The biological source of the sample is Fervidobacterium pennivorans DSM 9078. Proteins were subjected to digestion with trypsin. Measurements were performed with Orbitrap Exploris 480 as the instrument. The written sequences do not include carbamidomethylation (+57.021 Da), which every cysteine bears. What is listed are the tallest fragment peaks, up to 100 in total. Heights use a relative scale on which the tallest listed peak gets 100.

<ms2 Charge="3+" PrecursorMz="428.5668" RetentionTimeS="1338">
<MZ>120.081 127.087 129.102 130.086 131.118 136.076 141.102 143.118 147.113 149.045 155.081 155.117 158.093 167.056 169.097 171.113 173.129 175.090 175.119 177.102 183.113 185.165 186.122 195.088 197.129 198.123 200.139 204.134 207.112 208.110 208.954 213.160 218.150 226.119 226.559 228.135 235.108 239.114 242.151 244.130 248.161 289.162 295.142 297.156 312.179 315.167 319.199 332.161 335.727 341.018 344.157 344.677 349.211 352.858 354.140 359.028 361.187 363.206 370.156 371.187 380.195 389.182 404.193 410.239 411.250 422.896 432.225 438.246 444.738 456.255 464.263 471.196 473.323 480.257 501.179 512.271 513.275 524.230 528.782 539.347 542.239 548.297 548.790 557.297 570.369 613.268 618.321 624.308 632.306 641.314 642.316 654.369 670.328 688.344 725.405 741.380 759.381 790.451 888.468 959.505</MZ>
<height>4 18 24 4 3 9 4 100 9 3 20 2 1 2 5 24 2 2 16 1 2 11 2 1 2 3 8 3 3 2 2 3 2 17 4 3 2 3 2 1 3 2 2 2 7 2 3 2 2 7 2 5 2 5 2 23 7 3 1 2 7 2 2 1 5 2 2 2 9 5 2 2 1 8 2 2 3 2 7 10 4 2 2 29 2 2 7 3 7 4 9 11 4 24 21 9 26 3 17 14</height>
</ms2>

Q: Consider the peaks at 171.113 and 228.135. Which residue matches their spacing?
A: The difference is 57.022, which corresponds to glycine (G), residue mass 57.021.

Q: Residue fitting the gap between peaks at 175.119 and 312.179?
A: A difference of 137.060 is observed; it matches histidine (H), residue mass 137.059.

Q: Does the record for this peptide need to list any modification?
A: Modifications to report: none.

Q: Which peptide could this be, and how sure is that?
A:
* GIGPAYADKVHR (prob. 0.99)

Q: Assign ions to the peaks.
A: y1 +R = 175.12 | y2 +H = 312.18 | y3 +V = 411.25 | y4 +K = 539.35 | y5 +D = 654.37 | y6 +A = 725.41 | y6^2 = 363.21 | y7 +Y = 888.47 | y7^2 = 444.74 | y8 +A = 959.51 | y8^2 = 480.26 | y9^2 +P = 528.78 | y9^3 = 352.86 | y10^2 +G = 557.30 | b2 +GI = 171.11 | b3 +G = 228.14 | y1-17 = 158.09 | a2 = 143.12 | a3 = 200.14 | prec-17^3 = 422.90 | int GP-28 = 127.09 | int PA-28 = 141.10 | int GP = 155.08 | int PA = 169.10 | int AY-28 = 207.11 | int GPA = 226.12 | int AY = 235.11 | int DK = 244.13 | int ADK = 315.17 | int PAY = 332.16 | int GPAY = 389.18 | immonium Y = 136.08